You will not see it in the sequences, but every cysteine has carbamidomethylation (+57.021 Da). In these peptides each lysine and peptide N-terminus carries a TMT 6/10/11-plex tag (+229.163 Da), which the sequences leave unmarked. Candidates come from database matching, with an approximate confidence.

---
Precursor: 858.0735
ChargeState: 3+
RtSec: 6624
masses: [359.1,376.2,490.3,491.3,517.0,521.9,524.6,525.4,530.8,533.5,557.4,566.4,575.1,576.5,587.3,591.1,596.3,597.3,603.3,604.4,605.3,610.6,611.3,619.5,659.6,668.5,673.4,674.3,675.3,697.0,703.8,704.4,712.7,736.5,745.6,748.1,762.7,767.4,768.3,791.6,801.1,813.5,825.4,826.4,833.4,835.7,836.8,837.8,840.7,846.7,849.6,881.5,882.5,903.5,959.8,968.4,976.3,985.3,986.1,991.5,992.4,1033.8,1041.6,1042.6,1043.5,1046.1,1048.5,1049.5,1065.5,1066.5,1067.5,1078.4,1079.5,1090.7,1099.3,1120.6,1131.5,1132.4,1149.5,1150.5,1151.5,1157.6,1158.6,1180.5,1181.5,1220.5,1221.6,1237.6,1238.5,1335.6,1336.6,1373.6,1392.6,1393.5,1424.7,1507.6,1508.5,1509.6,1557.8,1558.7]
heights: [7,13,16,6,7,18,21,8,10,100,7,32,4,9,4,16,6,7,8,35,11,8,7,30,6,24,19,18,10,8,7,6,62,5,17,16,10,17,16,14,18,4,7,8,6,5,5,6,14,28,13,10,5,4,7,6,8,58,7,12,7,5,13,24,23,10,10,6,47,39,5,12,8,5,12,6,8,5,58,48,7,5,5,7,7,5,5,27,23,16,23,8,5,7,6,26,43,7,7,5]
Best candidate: MEIDDGTSAWGDPSNYNNK
Match confidence: very strong
PTMs: only the fixed ones; Chemical formula: C104[13C]8H168N26[15N]2O39S; Theoretical neutral mass: 2571.1953 Da; Precursor error: +1.3 ppm; Cleavages seen: 14 of 18; Protein's organism: Homo sapiens; Measured neutral mass: 2571.199 Da
Annotated peaks:
376.2,y1
490.3,y2
604.4,y3
767.4,y4
881.5,y5
968.4,y6
1065.5,y7
533.5,y7^2+
1237.6,y9
619.5,y9^2+
712.7,y10^2+
748.1,y11^2+
791.6,y12^2+
603.3,b3
833.4,b5
991.5,b7
1078.4,b8
1149.5,b9
1335.6,b10
668.5,b10^2+
1392.6,b11
697.0,b11^2+
1507.6,b12
846.7,b14^2+
903.5,b15^2+
1099.3,b18^2+
587.3,y3-NH3
1048.5,y7-NH3
1131.5,b9-H2O
566.4,b9-H2O^2+
985.3,b16^2+ or y16^2+
491.3,y2 isotope
605.3,y3 isotope
882.5,y5 isotope
992.4,b7 isotope
1049.5,y7-NH3 isotope
1066.5,y7 isotope
1079.5,b8 isotope
1132.4,b9-H2O isotope
1150.5,b9 isotope
1238.5,y9 isotope

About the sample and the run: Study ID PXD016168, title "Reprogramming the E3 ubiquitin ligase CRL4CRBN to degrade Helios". Organism(s): Homo sapiens. Digestion enzyme: trypsin. Instrument and fragmentation method: Orbitrap Fusion Lumos, CID. Fragment masses are of low resolution, good to about 0.5 m/z.